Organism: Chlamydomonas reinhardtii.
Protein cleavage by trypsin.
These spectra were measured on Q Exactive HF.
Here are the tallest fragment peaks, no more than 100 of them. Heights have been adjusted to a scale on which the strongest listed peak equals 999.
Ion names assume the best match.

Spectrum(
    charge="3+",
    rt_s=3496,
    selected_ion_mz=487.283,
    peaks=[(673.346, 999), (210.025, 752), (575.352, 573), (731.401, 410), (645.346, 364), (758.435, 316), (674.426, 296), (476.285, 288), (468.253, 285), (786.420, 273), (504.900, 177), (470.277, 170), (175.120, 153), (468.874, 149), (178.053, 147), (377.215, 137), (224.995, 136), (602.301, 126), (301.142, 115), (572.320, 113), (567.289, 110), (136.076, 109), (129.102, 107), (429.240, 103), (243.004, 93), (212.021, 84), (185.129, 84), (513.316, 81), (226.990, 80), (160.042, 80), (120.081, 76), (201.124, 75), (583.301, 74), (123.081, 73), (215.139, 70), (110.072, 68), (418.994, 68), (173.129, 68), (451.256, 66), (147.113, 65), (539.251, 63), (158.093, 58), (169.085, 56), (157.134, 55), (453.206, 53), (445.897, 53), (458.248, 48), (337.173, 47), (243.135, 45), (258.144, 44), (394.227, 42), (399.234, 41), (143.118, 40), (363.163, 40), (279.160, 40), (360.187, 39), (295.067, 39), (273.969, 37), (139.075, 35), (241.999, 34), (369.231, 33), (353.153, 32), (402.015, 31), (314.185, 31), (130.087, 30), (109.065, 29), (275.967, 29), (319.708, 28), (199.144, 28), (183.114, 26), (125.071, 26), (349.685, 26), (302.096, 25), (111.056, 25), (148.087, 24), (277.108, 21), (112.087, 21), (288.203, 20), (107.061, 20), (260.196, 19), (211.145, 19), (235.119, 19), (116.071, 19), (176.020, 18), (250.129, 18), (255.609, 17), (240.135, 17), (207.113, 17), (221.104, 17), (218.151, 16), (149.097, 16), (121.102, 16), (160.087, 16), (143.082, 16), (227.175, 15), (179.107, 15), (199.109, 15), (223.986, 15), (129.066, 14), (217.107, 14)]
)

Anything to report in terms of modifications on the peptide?
No.

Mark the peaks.
| m/z | ion |
|---|---|
| 175.120 | y1 |
| 377.215 | y3 |
| 476.285 | y4 |
| 575.352 | y5 |
| 674.426 | y6 |
| 602.301 | b5 |
| 673.346 | b6 |
| 337.173 | b6 2+ |
| 786.420 | b7 |
| 158.093 | y1-NH3 |
| 360.187 | y3-NH3 |
| 513.316 | y10-H2O 2+ |
| 645.346 | a6 |
| 758.435 | a7 |
| 112.087 | imm(R-NH3) |
| 136.076 | imm(Y) |

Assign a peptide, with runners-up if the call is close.
YRPGQAIVVVTTR
Match confidence: confident, 99%

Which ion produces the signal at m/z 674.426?
The peak at m/z 674.426 is the ion y6, which here means the last 6 residues (VVVTTR), charge 1+.